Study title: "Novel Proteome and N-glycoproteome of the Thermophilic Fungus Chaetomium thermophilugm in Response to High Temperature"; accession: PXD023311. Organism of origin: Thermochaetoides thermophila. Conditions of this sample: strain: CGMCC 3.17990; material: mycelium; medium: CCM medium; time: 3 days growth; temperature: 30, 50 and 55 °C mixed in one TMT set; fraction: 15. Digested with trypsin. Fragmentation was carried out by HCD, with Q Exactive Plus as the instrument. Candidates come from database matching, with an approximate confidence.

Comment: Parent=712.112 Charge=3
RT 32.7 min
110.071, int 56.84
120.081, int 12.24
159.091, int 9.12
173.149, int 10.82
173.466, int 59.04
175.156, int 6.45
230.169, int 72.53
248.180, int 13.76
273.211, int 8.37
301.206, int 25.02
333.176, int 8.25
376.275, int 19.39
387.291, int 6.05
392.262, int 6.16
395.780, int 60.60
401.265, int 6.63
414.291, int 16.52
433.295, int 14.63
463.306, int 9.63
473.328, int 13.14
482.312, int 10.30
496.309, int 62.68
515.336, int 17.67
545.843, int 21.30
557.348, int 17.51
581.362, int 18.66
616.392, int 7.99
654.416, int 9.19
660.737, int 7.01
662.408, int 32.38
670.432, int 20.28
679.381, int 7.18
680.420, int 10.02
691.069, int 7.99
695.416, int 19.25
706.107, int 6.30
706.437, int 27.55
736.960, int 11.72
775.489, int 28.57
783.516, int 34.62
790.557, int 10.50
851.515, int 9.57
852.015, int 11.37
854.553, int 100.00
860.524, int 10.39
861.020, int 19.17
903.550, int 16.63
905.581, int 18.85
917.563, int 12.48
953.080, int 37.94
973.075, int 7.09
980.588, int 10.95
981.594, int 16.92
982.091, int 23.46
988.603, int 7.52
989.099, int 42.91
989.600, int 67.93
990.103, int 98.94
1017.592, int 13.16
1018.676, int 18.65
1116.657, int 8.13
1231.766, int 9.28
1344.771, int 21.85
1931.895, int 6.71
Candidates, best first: {"(tmt)-ALTFLQNVID(cam)K(tmt)K(tmt)": "90%"}
Molecular formula: C90[13C]12H171N20[15N]3O25
Theoretical neutral mass: 2133.3130 Da
Backbone bonds with an ion: 10 of 11
Source protein: Large ribosomal subunit protein uL22 (CTHT_0067970, G0SGY1)
Position in protein: 44-55
Organism: Chaetomium thermophilum
Observed mass: 2133.314 Da
Annotation: immonium F (120.08), whole tag (230.17), a1 (273.21), b1 (301.21), y1 (376.28), b2 (414.29), b3 (515.34), y6++ (616.39), b4 (662.41), y7++ (680.42), p-H2O+++ (706.11), p-NH3+++ (706.44), y8++ (736.96), b5 (775.49), y10-H2O++ (852.02), y10++ (861.02), b6 (903.55), y3 (905.58), y11++ (917.56), a7 (989.60), b7 (1017.59), b8 (1116.66), y6 (1231.77)